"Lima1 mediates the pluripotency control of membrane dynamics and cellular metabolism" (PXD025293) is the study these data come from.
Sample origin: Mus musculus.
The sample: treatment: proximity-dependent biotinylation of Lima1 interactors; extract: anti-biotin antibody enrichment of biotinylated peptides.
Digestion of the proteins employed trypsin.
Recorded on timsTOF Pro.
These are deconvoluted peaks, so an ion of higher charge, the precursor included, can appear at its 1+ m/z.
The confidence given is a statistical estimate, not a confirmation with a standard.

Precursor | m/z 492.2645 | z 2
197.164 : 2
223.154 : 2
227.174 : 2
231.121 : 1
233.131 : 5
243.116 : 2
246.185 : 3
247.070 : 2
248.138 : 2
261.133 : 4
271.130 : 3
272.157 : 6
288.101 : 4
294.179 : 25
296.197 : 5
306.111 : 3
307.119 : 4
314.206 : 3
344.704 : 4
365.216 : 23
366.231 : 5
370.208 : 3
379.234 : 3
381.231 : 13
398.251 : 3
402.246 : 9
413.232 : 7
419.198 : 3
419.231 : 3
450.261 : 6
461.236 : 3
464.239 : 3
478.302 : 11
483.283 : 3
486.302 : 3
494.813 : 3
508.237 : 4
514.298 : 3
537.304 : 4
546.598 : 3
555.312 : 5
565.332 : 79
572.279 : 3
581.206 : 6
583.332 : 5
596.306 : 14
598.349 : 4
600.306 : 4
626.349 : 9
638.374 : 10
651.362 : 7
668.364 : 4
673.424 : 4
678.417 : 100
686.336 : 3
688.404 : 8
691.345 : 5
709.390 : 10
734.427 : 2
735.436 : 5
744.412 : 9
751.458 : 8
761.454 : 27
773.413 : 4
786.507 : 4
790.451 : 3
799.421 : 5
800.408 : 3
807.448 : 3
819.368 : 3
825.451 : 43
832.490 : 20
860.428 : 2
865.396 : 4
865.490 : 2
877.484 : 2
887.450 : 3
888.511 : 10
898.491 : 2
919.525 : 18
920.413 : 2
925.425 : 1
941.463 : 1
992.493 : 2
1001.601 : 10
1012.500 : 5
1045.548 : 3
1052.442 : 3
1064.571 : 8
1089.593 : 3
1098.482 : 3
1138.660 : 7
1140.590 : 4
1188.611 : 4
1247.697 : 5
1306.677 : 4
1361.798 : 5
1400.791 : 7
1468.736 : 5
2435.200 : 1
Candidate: SAM(+15.99)LSIAFK
Reliability: 0.99
Alternative assignments: none
Modified residues: oxidation on M3
Elemental formula: C44H74N10O13S
Bond coverage: 6 of 8
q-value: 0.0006
Protein's organism: Mus musculus
Neutral mass: 982.514 Da
Peak annotations: 288.101 = b3-H2O; 294.179 = y2; 296.197 = internal LSI-H2O; 306.111 = b3; 314.206 = internal LSI; 365.216 = y3; 381.231 = y7-CH4SO++; 413.232 = y7++; 419.198 = b4; 419.231 = internal SIAF; 478.302 = y4; 555.312 = b6-CH4SO; 565.332 = y5; 626.349 = b7-CH4SO; 678.417 = y6; 761.454 = y7-CH4SO; 773.413 = b8-CH4SO; 807.448 = y7-H2O; 825.451 = y7; 832.490 = y8-CH4SO